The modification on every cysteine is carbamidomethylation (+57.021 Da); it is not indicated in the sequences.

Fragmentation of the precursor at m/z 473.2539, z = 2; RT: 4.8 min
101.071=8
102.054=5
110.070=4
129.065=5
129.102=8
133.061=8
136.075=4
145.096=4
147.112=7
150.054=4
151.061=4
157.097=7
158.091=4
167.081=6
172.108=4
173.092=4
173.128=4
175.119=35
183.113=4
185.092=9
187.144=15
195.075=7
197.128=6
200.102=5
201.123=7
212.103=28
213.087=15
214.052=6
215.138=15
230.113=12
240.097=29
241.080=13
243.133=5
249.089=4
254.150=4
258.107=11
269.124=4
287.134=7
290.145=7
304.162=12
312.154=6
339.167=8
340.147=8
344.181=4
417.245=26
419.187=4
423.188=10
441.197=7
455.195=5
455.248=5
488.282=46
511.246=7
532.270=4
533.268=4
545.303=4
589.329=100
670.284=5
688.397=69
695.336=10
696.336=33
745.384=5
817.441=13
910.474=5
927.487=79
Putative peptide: QEVTAIER, 99%
Error: +0.6 ppm
Explained intensity: 57%
Bonds covered: 7 of 7
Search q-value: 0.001
Order not fixed by the main ion series: none
Fragment assignments:
- y5, 589.329
- y6, 688.397
- y4, 488.282
- y1, 175.119
- b2-H2O, 240.097
- y3, 417.245
- int(IE-CO), 215.138
- y7, 817.441
- b2-NH3, 241.080
- y2, 304.162
- a2, 230.113
- b2, 258.107
- b3-H2O, 339.167
- b3-NH3, 340.147
- a1, 101.071
- int(VT), 201.123
- b4-NH3, 441.197
- b5-H2O, 511.246
- y2-NH3, 287.134
- int(IE), 243.133
- E immonium, 102.054
- y1-NH3, 158.091
- int(VT-CO), 173.128
- int(TA), 173.092
- int(VT-H2O), 183.113
- int(TA-CO), 145.096

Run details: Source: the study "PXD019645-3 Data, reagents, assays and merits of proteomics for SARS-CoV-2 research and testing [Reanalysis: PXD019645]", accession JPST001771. The peptides result from digestion with trypsin. Data were collected on Orbitrap Fusion Lumos.